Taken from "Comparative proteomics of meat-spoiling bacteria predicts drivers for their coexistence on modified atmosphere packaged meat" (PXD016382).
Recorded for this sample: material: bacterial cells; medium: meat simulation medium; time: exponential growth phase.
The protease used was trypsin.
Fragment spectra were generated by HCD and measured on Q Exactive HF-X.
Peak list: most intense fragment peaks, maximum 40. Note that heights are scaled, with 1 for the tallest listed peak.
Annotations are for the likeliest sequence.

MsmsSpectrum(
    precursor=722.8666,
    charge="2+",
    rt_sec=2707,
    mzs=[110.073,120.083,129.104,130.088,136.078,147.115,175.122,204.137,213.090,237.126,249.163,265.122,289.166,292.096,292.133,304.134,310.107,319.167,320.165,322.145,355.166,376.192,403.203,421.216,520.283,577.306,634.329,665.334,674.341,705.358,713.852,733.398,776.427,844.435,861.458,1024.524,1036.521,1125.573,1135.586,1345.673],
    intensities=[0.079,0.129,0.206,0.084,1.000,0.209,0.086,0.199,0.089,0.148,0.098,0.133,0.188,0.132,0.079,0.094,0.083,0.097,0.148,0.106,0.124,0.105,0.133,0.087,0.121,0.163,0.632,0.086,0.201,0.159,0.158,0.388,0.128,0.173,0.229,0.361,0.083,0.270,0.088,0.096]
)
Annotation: y1+ +K = 147.12; y4+ +PFE = 520.28; y5+ +G = 577.31; y6+ +G = 634.33; y7+ +V = 733.40; y8+ +Q = 861.46; y9+ +Y = 1024.52; y10+ +T = 1125.57; y12+ +GY = 1345.67; b3+ +VGY = 320.17; b4+ +T = 421.22; y1-NH3+ = 130.09; y8-NH3+ = 844.44; b4-H2O+ = 403.20; a2+ = 129.10; int YT-CO = 237.13; int YT = 265.12; int YQ = 292.13; int GYT-H2O = 304.13; int GYT = 322.15; F immonium = 120.08; Y immonium = 136.08
Sequence: VGYTYQVGGPFEK
Assignment confidence: very strong
Modified residues: none
Chemical formula: C68H97N15O20
Error: +10.5 ppm
Intensity explained: 70%
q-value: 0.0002
Order not fixed by the main ion series: G2-Y3, P10-E12